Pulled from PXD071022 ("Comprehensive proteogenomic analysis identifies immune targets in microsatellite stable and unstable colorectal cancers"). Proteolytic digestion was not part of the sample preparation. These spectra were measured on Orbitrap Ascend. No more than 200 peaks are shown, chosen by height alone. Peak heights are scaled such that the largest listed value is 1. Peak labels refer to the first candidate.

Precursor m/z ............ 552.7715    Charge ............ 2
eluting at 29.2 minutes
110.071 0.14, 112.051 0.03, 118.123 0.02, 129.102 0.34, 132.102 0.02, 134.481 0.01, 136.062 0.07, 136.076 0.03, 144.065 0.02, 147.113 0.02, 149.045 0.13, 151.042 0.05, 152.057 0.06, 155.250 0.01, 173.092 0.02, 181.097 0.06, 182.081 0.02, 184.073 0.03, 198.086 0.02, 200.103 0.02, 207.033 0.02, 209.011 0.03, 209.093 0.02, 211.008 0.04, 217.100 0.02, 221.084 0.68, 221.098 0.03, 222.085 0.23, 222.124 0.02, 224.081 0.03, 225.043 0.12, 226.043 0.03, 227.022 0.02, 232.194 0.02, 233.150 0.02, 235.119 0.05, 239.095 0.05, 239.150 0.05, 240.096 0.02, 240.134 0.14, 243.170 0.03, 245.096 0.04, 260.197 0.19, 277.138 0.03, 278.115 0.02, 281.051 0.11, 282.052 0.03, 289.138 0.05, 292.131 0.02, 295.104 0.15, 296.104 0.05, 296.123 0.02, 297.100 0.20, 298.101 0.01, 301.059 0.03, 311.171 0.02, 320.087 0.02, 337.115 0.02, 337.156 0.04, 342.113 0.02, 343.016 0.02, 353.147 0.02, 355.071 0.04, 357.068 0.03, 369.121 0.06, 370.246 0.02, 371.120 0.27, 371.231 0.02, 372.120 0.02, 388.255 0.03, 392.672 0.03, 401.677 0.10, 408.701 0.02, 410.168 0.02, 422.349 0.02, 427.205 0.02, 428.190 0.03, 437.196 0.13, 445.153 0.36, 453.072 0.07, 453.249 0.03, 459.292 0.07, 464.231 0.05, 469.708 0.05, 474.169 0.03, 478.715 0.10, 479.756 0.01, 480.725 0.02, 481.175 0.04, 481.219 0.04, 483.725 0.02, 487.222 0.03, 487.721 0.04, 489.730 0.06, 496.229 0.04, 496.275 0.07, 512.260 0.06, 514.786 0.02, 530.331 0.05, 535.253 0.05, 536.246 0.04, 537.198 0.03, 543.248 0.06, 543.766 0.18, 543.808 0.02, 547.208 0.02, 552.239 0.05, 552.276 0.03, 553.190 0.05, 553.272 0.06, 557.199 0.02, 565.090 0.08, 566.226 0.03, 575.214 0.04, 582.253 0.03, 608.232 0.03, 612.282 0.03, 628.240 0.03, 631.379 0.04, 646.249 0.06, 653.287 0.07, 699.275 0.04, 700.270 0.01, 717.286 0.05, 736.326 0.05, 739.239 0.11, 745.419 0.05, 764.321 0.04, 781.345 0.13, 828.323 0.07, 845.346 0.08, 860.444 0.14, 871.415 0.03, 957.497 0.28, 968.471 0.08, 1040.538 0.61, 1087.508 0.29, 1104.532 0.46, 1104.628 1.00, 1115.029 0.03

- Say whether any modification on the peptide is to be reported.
  The answer is yes: oxidation on M1.

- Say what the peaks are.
  y1 +L 132.102 | y2 +K 260.197 | y3 +Q 388.255 | y4 +A 459.292 | y5 +A 530.331 | y6 +T 631.379 | y7 +N 745.419 | y8 +D 860.444 | y9 +P 957.497 | b2 +M(ox)P 245.096 | b4 +DN 474.169 | b5 +T 575.214 | b6 +A 646.249 | b7 +A 717.286 | b8 +Q 845.346 | b9(2+) +K 487.222 | y2-NH3 243.170 | y3-H2O 370.246 | y3-NH3 371.231 | b2-CH4SO 181.097 | b3-CH4SO 296.123 | b3-H2O 342.113 | b4-CH4SO 410.168 | b5-H2O 557.199 | b6-CH4SO 582.253 | b6-H2O 628.240 | b7-CH4SO 653.287 | b7-H2O 699.275 | b8-CH4SO 781.345 | b8-NH3 828.323 | b9-NH3(2+) 478.715 | a2 217.100 | parent-H2O(2+) 543.766 | parent 1104.532

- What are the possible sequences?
  1. M(ox)PDNTAAQKL 99%

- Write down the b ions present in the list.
  b2, b4, b5, b6, b7, b8 and b9.

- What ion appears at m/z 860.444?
  The m/z 860.444 peak is y8, meaning the last 8 residues (DNTAAQKL), charge 1+.

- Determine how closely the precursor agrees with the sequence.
  Theoretical m/z 552.7713; mass error +0.3 ppm.